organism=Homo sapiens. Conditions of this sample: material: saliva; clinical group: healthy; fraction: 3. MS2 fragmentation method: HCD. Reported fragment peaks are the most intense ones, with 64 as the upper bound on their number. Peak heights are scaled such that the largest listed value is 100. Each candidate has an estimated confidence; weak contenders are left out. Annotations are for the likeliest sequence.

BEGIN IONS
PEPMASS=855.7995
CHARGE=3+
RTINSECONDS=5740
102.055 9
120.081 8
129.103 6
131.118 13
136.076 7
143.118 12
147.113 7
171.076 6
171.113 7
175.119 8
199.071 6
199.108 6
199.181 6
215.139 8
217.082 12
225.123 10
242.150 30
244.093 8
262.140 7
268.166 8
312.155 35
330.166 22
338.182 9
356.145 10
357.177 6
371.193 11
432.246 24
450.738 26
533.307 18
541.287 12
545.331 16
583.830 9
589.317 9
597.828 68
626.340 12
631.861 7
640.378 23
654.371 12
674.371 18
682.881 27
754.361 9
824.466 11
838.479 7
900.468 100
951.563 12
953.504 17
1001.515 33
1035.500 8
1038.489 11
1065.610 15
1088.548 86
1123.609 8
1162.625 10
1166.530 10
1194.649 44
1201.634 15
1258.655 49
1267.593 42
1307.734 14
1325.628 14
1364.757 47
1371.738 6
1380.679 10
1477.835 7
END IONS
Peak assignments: 147.11 is y1, 262.14 is y2, 432.25 is y4, 545.33 is y5, 674.37 is y6, 900.47 is y8, 450.74 is y8++, 1001.52 is y9, 1088.55 is y10, 1201.63 is y11, 1258.66 is y12, 1371.74 is y13, 1162.63 is y21++, 242.15 is b2, 371.19 is b3, 640.38 is b5, 838.48 is b7, 951.56 is b8, 1065.61 is b9, 533.31 is b9++, 1194.65 is b10, 597.83 is b10++, 1307.73 is b11, 654.37 is b11++, 1364.76 is b12, 682.88 is b12++, 1477.84 is b13, 129.10 is y1-H2O, 225.12 is b2-NH3, 589.32 is b10-NH3++, 143.12 is LG-CO internal, 171.11 is LG internal, 199.11 is PT internal, 215.14 is TL internal, 244.09 is NE internal, 356.15 is PEE internal, 357.18 is LNE internal, 102.06 is Imm-E
Possible peptides: {"IQELRPTLNELGISTPEELGLDK": "very high, 99%"}
Modified residues: none; Formula: C112H189N29O39; Calculated mass: 2564.3697 Da; Precursor error: +2.7 ppm; Share of listed intensity explained: 72%; Cleavages seen: 17 of 22; Organism: Homo sapiens